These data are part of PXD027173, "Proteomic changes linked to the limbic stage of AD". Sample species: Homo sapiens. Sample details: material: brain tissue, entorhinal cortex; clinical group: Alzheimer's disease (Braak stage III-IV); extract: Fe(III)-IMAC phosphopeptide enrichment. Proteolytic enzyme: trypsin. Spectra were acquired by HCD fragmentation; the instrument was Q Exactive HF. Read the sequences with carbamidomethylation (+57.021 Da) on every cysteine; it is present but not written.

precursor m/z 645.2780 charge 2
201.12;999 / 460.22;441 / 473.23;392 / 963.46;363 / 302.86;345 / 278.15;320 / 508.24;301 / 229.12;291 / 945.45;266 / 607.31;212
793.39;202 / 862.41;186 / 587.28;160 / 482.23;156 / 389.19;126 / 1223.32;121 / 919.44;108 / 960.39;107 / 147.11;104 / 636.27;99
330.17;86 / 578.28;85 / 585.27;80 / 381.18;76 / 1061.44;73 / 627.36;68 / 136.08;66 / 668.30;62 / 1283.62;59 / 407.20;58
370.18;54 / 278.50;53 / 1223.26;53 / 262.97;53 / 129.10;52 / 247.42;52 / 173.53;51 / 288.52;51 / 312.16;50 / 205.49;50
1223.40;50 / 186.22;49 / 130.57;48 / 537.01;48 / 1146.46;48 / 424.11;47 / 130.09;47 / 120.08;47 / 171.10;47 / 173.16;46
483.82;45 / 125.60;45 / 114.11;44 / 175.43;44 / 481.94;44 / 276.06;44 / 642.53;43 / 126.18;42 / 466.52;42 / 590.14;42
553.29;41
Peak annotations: 147.11 y1 | 278.15 y2 | 407.20 y3 | 508.24 y4 | 607.31 y5 | 793.39 y6 | 960.39 y7 | 1061.44 y8 | 229.12 b2 | 330.17 b3 | 129.10 y1-18 | 130.09 y1-17 | 389.19 y3-18 | 862.41 y7-98 | 963.46 y8-98 | 482.23 y8-98^2+ | 312.16 b3-18 | 585.27 b5-98 | 201.12 a2 | 636.27 precursor-18^2+
Ranking:
  DLTS(+79.97)WVTEMK (confident)
Elemental formula: C53H85N12O21PS
Theoretical neutral mass: 1288.5411 Da
Protein match: Spectrin alpha chain, non-erythrocytic 1 (SPTAN1, Q13813)
Protein positions: 372-381
Protein's organism: Homo sapiens
Stretches of unproven order: D1-L2